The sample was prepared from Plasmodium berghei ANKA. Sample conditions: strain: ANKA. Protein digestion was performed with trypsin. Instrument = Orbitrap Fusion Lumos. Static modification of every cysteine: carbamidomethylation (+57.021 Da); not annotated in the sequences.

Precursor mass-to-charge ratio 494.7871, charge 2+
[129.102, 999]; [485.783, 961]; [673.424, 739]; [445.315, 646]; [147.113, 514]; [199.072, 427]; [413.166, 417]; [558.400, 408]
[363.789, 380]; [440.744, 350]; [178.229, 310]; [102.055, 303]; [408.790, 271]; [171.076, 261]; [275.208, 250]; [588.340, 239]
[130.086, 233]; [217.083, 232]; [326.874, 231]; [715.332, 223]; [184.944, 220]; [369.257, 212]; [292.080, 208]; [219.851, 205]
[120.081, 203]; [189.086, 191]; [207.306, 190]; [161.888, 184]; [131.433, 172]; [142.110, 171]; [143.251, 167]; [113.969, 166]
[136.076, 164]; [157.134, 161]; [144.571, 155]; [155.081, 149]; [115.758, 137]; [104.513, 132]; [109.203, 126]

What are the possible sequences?
ESVDIGLKK
Confidence: 99%

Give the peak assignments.
m/z 102.055: a1
m/z 129.102: y1-H2O
m/z 130.086: y1-NH3
m/z 147.113: y1
m/z 189.086: a2
m/z 199.072: b2-H2O
m/z 217.083: b2
m/z 275.208: y2
m/z 413.166: b4-H2O
m/z 445.315: y4
m/z 485.783: p-H2O++
m/z 558.400: y5
m/z 673.424: y6

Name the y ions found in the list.
y1, y2, y4, y5 and y6.